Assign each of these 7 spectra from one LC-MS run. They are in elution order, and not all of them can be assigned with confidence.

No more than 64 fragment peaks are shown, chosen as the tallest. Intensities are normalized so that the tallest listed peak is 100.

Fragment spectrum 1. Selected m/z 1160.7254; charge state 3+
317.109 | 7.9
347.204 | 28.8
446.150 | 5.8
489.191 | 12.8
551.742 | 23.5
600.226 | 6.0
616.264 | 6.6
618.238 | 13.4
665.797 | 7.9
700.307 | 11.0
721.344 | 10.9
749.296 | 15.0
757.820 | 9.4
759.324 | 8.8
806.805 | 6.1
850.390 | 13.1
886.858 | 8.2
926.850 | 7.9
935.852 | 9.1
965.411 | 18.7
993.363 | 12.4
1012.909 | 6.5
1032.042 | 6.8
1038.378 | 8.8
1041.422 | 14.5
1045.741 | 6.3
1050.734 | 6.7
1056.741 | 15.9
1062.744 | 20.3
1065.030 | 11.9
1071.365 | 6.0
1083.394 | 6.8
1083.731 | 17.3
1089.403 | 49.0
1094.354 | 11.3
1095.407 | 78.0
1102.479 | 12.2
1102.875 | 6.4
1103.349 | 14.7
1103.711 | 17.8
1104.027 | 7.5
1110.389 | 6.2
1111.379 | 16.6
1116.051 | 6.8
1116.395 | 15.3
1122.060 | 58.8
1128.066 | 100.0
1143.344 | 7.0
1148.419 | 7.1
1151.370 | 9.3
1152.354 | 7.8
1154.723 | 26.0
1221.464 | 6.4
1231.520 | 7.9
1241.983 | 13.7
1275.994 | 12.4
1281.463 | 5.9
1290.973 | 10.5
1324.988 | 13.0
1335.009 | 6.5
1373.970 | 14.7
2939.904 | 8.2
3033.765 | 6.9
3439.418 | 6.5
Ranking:
- TASNDESS[Phospho]S[Phospho]FDGHDEEDS[Phospho]VEHDESTADTAR: 40%
- TASNDES[Phospho]SS[Phospho]FDGHDEEDS[Phospho]VEHDESTADTAR: 35%
- TASNDES[Phospho]S[Phospho]SFDGHDEEDS[Phospho]VEHDESTADTAR: 20%
Identified fragments, taking the likeliest candidate: y3+ +TAR (347.204), y7+ (721.344), y8+ +E (850.390), y9+ +D (965.411), y10+ +H (1102.479), y10++ (551.742), y11+ +E (1231.520), y11++ (616.264), y12++ +V (665.797), y13++ +S[Phospho] (749.296), y14++ +D (806.805), y16++ +EE (935.852), y17++ +D (993.363), y21++ (1221.464), b5+ (489.191), b6+ +E (618.238), y13-H3PO4++ (700.307), y14-H3PO4++ (757.820), y16-H3PO4++ (886.858), y16-H2O++ (926.850), y18-H3PO4++ (1012.909), y19-H3PO4++ (1041.422), b6-H2O+ (600.226), precursor-H3PO4+++ (1128.066), precursor-H2O+++ (1154.723), internal-SND (317.109), internal-SNDE (446.150)

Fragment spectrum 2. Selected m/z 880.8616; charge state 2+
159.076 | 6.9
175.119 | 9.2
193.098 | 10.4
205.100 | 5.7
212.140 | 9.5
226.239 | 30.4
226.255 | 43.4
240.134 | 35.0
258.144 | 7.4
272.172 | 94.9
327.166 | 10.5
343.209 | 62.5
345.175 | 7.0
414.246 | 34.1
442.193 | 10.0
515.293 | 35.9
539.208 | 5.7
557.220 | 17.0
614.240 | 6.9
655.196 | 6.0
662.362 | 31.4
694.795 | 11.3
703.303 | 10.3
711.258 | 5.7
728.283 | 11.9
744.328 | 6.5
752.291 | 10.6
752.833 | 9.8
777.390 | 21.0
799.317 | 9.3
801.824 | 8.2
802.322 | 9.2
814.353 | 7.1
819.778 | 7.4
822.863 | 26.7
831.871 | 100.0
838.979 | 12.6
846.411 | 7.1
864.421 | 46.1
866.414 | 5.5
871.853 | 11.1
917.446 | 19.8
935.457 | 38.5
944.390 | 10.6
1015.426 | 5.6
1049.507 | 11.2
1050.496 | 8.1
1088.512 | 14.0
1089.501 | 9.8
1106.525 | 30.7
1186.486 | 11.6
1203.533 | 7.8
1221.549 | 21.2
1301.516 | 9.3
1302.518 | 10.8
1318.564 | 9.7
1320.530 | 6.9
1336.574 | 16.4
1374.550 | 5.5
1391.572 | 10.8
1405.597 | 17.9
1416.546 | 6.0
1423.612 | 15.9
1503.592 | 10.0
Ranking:
- ASVSDN[Deamidated]GNAS[Phospho]DFTAAPR: 90%
Identified fragments: y1+ +R (175.119), y2+ +P (272.172), y3+ +A (343.209), y4+ +A (414.246), y5+ +T (515.293), y6+ +F (662.362), y7+ +D (777.390), y8+ +S[Phospho] (944.390), y9+ +A (1015.426), y11+ +GN (1186.486), y12+ +N[Deamidated] (1301.516), y13+ +D (1416.546), y14++ +S (752.291), y15++ +V (801.824), b2+ +AS (159.076), b3+ +V (258.144), b4+ +S (345.175), y8-H3PO4+ (846.411), y9-H3PO4+ (917.446), y11-H3PO4+ (1088.512), y12-H3PO4+ (1203.533), y13-H3PO4+ (1318.564), y14-H3PO4+ (1405.597), y14-H3PO4++ (703.303), y15-H3PO4++ (752.833), b3-H2O+ (240.134), b4-H2O+ (327.166), b5-H2O+ (442.193), b6-H2O+ (557.220), b7-H2O+ (614.240), b8-H2O+ (728.283), b9-H2O+ (799.317), b14-H3PO4+ (1320.530), b15-H3PO4+ (1391.572), precursor-H3PO4++ (831.871), precursor-H2O++ (871.853), y15++ isotope (802.322), y12+ isotope (1302.518)

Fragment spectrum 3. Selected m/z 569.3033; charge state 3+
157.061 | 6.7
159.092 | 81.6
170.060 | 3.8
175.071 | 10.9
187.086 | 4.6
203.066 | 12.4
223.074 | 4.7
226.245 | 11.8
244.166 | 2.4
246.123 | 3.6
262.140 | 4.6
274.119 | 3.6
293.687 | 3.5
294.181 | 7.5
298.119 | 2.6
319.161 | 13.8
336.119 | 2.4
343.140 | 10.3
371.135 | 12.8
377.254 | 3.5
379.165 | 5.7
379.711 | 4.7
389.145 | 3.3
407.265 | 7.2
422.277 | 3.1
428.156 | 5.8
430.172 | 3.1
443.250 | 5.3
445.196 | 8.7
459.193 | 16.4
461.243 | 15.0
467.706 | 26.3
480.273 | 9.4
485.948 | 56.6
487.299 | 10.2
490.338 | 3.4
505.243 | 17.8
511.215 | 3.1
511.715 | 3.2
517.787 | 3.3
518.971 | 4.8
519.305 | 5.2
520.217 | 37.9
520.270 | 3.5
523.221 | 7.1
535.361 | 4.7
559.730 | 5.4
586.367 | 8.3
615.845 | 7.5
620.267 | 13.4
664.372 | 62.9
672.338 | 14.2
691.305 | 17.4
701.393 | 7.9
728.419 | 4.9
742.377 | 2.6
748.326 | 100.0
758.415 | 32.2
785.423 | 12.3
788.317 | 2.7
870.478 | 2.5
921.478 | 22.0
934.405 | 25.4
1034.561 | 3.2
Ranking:
- C[Trioxidation]VKPPVIYGDVSRPK: 85%
- something unlisted: 15%
Identified fragments: y2+ +PK (244.166), y4+ +SR (487.299), y5+ +V (586.367), y5++ (293.687), y6+ +D (701.393), y7+ +G (758.415), y7++ (379.711), y8+ +Y (921.478), y8++ (461.243), y9+ +I (1034.561), y9++ (517.787), y11++ +PV (615.845), y12++ +P (664.372), y12+++ (443.250), y13++ +K (728.419), y13+++ (485.948), y14+++ +V (518.971), b3+ +C[Trioxidation]VK (379.165), b6+ +PPV (672.338), b7+ +I (785.423), b4-NH3+ (459.193), a2+ (223.074), internal-PPV (294.181), internal-YGD (336.119), internal-PPVI (407.265), internal-VKPP (422.277), y14+++ isotope (519.305)

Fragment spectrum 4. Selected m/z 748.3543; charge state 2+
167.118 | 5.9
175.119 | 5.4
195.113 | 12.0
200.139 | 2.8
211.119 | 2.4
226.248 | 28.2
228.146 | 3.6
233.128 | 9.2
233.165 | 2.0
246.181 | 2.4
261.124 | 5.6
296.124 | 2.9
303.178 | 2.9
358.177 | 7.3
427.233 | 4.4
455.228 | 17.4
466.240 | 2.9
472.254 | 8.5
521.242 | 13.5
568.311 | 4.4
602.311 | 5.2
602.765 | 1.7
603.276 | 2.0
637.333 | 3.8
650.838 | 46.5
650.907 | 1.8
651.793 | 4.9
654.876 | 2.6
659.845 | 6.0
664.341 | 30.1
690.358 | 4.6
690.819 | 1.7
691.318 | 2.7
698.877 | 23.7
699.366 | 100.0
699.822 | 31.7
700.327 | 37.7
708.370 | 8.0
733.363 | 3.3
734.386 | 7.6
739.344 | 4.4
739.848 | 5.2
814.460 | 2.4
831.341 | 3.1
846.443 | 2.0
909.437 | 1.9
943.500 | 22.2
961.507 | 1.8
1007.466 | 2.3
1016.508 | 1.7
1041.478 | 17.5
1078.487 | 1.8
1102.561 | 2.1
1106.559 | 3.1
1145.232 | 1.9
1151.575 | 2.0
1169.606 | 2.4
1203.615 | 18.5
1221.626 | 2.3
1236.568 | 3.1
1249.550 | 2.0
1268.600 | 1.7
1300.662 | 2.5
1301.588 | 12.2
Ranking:
- PPPYPIS[Phospho]PTYQR: 99%
Identified fragments: y1+ +R (175.119), y2+ +Q (303.178), y3+ +Y (466.240), y5+ +PT (664.341), y6+ +S[Phospho] (831.341), y8+ +PI (1041.478), y8++ (521.242), y10+ +PY (1301.588), y11++ +P (699.822), b2+ +PP (195.113), b4+ +PY (455.228), y6-H3PO4+ (733.363), y7-H3PO4+ (846.443), y8-H3PO4+ (943.500), y8-H3PO4++ (472.254), y9-H3PO4+ (1106.559), y10-H3PO4+ (1203.615), y10-H3PO4++ (602.311), y11-H3PO4+ (1300.662), y11-H3PO4++ (650.838), y11-H2O++ (690.819), y11-NH3++ (691.318), b7-H3PO4+ (734.386), a2+ (167.118), a4+ (427.233), precursor-H3PO4++ (699.366), precursor-H2O++ (739.344), internal-PY-CO (233.128), internal-PY (261.124), internal-PPY (358.177), internal-PPYPI (568.311), y11++ isotope (700.327), precursor-H2O++ isotope (739.848)

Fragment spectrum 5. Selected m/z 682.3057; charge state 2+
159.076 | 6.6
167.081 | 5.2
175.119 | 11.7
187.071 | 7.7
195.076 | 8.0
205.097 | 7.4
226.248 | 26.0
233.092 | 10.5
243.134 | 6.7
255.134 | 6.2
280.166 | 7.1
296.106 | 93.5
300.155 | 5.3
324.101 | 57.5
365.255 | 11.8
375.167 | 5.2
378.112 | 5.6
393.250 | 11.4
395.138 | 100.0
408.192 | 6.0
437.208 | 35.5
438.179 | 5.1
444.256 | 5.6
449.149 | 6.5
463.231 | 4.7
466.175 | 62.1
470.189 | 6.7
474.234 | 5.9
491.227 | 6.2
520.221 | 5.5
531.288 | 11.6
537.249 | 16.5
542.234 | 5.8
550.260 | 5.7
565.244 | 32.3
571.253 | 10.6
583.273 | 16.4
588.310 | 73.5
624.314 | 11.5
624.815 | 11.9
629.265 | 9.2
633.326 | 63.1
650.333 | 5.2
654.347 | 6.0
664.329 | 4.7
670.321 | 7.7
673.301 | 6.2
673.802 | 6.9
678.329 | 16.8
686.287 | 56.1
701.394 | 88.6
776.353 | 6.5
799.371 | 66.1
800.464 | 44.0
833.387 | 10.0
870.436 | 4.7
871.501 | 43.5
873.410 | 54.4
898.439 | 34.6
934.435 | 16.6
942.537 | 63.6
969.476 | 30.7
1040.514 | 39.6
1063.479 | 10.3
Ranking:
- C[Carbamidomethyl]YAAVLGSSLS[Phospho]R: 70%
- C[Carbamidomethyl]YAAVLGSS[Phospho]LSR: 25%
Identified fragments, taking the likeliest candidate: y1+ +R (175.119), y4+ +SLS[Phospho] (542.234), y5+ +S (629.265), y6+ +G (686.287), y7+ +L (799.371), y8+ +V (898.439), y9+ +A (969.476), y10+ +A (1040.514), b2+ +C[Carbamidomethyl]Y (324.101), b3+ +A (395.138), b4+ +A (466.175), b5+ +V (565.244), b6+ +L (678.329), y3-NH3+ (438.179), y4-H3PO4+ (444.256), y5-H3PO4+ (531.288), y6-H3PO4+ (588.310), y7-H3PO4+ (701.394), y8-H3PO4+ (800.464), y9-H3PO4+ (871.501), y10-H3PO4+ (942.537), a2+ (296.106), a5+ (537.249), a6+ (650.333), precursor-H2O++ (673.301), precursor-H2O++ isotope (673.802)

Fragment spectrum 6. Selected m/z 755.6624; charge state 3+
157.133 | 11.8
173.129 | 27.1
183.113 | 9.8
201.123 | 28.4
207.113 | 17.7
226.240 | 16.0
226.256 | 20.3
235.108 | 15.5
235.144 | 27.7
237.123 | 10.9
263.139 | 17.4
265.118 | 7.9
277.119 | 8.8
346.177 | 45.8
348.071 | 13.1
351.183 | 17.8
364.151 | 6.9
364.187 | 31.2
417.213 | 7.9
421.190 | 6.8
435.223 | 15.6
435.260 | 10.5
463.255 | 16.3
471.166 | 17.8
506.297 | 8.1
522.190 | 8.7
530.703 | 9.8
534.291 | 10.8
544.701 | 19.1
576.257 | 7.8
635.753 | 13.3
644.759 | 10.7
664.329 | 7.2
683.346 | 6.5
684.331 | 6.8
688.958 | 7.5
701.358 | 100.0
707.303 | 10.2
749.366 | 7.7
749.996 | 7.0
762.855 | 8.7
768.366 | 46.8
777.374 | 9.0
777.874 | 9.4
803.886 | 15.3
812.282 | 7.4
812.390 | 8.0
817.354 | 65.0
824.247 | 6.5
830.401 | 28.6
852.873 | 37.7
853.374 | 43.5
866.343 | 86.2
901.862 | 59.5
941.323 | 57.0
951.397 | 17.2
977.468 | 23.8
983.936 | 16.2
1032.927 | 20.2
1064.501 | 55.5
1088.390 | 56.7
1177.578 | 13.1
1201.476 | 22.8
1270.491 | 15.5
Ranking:
- N[Deamidated]SNHDENEFISFEPNQNTK: 30%
- NSN[Deamidated]HDENEFISFEPNQNTK: 30%
- NSNHDEN[Deamidated]EFISFEPNQNTK: 25%
- something unlisted: 15%
Identified fragments, taking the likeliest candidate: y6+ (701.358), y6++ (351.183), y7+ +E (830.401), y8+ +F (977.468), y9+ +S (1064.501), y10+ +I (1177.578), b7+ (812.282), b8+ +E (941.323), b8++ (471.166), b9+ +F (1088.390), b9++ (544.701), b10+ +I (1201.476), b11++ +S (644.759), y4-NH3++ (237.123), y6-H2O+ (683.346), y6-NH3+ (684.331), y7-H2O+ (812.390), b11-H2O+ (1270.491), b11-H2O++ (635.753), internal-SFE (364.151)

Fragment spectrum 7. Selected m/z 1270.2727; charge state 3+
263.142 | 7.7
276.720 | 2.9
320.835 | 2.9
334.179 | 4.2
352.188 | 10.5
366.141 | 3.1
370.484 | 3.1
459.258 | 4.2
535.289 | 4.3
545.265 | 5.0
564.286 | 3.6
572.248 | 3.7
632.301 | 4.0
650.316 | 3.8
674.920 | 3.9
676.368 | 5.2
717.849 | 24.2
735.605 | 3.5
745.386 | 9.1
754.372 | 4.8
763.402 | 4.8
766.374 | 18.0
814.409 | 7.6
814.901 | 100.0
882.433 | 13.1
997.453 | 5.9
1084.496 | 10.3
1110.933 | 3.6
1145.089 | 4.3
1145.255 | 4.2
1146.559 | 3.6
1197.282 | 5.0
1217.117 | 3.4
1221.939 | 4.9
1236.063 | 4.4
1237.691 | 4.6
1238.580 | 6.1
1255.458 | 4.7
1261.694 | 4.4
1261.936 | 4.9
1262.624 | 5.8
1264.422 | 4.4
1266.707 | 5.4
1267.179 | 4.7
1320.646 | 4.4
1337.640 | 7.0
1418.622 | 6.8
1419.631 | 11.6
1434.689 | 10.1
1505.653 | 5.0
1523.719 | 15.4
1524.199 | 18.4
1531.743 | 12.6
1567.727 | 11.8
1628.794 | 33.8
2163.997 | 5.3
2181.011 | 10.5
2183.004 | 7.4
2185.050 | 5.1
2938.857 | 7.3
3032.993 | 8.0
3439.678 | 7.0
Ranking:
- FSSQLISPPSPLPLDY[Phospho]TQEPPPPGVSN[Deamidated]GASLEYSR: 90%
Identified fragments: y5++ (334.179), y6+ +S (754.372), y8+ +GA (882.433), y9+ +N[Deamidated] (997.453), y10+ +S (1084.496), y13+ +PGV (1337.640), y14+ +P (1434.689), y14++ (717.849), y15+ +P (1531.743), y15++ (766.374), y16+ +P (1628.794), y16++ (814.901), y28++ (1523.719), b6+ (676.368), b7+ +S (763.402), b19+ (2181.011), y5-NH3+ (650.316), b7-H2O+ (745.386), b19-NH3+ (2163.997), internal-PPPGVS (535.289)

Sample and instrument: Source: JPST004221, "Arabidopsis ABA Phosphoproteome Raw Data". Sampled organism(s): Arabidopsis thaliana. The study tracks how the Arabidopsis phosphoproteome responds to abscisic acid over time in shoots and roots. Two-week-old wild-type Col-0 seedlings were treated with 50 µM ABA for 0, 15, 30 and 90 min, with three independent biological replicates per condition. Experimental condition: strain: Col-0; genotype: wild type; material: root; treatment: abscisic acid (ABA); dose: 50 µM; time: 0 min; extract: phosphopeptide enrichment (HAMMOC). The sample was digested using trypsin. Instrument = Q Exactive; fragmentation = HCD.